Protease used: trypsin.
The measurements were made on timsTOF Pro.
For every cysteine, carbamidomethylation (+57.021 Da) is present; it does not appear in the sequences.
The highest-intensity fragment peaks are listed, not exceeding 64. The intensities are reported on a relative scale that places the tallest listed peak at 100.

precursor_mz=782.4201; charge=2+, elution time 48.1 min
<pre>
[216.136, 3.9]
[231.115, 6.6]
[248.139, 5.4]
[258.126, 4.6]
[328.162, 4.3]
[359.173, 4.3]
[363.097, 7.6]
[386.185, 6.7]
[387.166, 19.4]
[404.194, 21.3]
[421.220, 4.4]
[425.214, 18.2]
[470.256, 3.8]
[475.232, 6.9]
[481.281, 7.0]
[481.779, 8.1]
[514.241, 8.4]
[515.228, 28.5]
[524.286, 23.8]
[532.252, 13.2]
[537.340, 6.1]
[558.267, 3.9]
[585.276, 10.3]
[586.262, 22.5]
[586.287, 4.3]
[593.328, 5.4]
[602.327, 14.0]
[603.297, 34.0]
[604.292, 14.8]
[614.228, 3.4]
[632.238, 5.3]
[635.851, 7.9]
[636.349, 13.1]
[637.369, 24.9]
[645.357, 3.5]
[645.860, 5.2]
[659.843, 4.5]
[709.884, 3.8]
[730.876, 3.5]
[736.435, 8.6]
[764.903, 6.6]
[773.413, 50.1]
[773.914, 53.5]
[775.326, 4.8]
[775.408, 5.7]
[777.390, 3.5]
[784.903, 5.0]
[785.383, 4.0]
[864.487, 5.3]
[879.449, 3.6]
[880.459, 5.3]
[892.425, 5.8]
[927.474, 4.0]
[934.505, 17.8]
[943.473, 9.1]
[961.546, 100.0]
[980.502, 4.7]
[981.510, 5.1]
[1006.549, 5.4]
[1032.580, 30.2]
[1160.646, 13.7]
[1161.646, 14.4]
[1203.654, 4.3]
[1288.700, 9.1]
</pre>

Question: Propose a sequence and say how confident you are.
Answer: {"QFQQAPQVIVSYR": 0.99}

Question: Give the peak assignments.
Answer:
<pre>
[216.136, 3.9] ?
[231.115, 6.6] ?
[248.139, 5.4] a(2)
[258.126, 4.6] b(2)-H2O
[328.162, 4.3] QQA internal
[359.173, 4.3] ?
[363.097, 7.6] ?
[386.185, 6.7] b(3)-H2O
[387.166, 19.4] b(3)-NH3
[404.194, 21.3] b(3)
[421.220, 4.4] ?
[425.214, 18.2] y(3)
[470.256, 3.8] ?
[475.232, 6.9] FQQA internal
[481.281, 7.0] y(8) 2+
[481.779, 8.1] y(8) 2+ iso1
[514.241, 8.4] b(4)-H2O
[515.228, 28.5] b(4)-NH3
[524.286, 23.8] y(4)
[532.252, 13.2] b(4)
[537.340, 6.1] PQVIV internal
[558.267, 3.9] ?
[585.276, 10.3] b(5)-H2O
[586.262, 22.5] b(5)-NH3
[586.287, 4.3] ?
[593.328, 5.4] ?
[602.327, 14.0] ?
[603.297, 34.0] b(5)
[604.292, 14.8] ?
[614.228, 3.4] ?
[632.238, 5.3] ?
[635.851, 7.9] y(11)-H2O 2+
[636.349, 13.1] y(11)-NH3 2+
[637.369, 24.9] y(5)
[645.357, 3.5] ?
[645.860, 5.2] ?
[659.843, 4.5] ?
[709.884, 3.8] y(12)-NH3 2+
[730.876, 3.5] ?
[736.435, 8.6] y(6)
[764.903, 6.6] ?
[773.413, 50.1] precursor-H2O 2+
[773.914, 53.5] precursor-NH3 2+
[775.326, 4.8] ?
[775.408, 5.7] ?
[777.390, 3.5] ?
[784.903, 5.0] ?
[785.383, 4.0] ?
[864.487, 5.3] y(7)
[879.449, 3.6] ?
[880.459, 5.3] ?
[892.425, 5.8] ?
[927.474, 4.0] b(8)
[934.505, 17.8] ?
[943.473, 9.1] ?
[961.546, 100.0] y(8)
[980.502, 4.7] ?
[981.510, 5.1] ?
[1006.549, 5.4] ?
[1032.580, 30.2] y(9)
[1160.646, 13.7] y(10)
[1161.646, 14.4] y(10) iso1
[1203.654, 4.3] ?
[1288.700, 9.1] y(11)
</pre>

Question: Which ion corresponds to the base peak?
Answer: The peak at m/z 961.546 belongs to y(8), i.e. the last 8 residues (PQVIVSYR), charge 1+.